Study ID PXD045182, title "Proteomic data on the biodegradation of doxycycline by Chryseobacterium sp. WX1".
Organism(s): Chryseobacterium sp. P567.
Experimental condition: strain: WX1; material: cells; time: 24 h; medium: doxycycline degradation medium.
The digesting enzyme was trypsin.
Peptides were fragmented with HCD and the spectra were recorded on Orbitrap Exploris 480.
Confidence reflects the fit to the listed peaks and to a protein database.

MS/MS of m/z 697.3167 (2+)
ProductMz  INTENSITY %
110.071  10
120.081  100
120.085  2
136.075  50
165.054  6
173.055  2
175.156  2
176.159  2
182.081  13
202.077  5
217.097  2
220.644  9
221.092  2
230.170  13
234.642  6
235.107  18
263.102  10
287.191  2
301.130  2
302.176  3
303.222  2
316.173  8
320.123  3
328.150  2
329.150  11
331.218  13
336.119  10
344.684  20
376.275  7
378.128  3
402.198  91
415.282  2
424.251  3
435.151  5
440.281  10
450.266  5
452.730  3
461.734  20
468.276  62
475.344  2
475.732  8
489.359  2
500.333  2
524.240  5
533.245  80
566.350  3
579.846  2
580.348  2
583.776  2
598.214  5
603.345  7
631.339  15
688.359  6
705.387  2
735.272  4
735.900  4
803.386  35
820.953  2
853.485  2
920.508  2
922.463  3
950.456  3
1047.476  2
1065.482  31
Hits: {"[TMT6plex]-THYGDFDFY": "confident, 99%"}
Mods: a TMT 6/10/11-plex tag on the N-terminus
Chemical formula: C64[13C]4H85N12[15N]O19
Theoretical neutral mass: 1392.6189 Da
Precursor error: -0.1 ppm
Cleavages seen: 8 of 8
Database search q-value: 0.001
From protein: 3,4-dihydroxy-2-butanone 4-phosphate synthase (ribB, A0A411DK72)
Neutral mass: 1392.619 Da
Peptide ends: one end was not made by the enzyme
Residues the ladder does not order: none
Assigned peaks:
m/z 182.081: y1 +Y
m/z 329.150: y2 +F
m/z 331.218: b1 +[TMT6plex]-T
m/z 468.276: b2 +H
m/z 631.339: b3 +Y
m/z 688.359: b4 +G
m/z 344.684: b4++
m/z 803.386: b5 +D
m/z 402.198: b5++
m/z 950.456: b6 +F
m/z 475.732: b6++
m/z 1065.482: b7 +D
m/z 533.245: b7++
m/z 450.266: b2-H2O
m/z 1047.476: b7-H2O
m/z 524.240: b7-H2O++
m/z 303.222: a1
m/z 440.281: a2
m/z 603.345: a3
m/z 922.463: a6
m/z 173.055: int GD
m/z 221.092: int YG
m/z 235.107: int DF-CO
m/z 263.102: int DF
m/z 301.130: int HY
m/z 320.123: int GDF
m/z 336.119: int YGD
m/z 378.128: int DFD
m/z 435.151: int GDFD
m/z 110.071: immonium H
m/z 120.081: immonium F
m/z 136.075: immonium Y
m/z 230.170: whole tag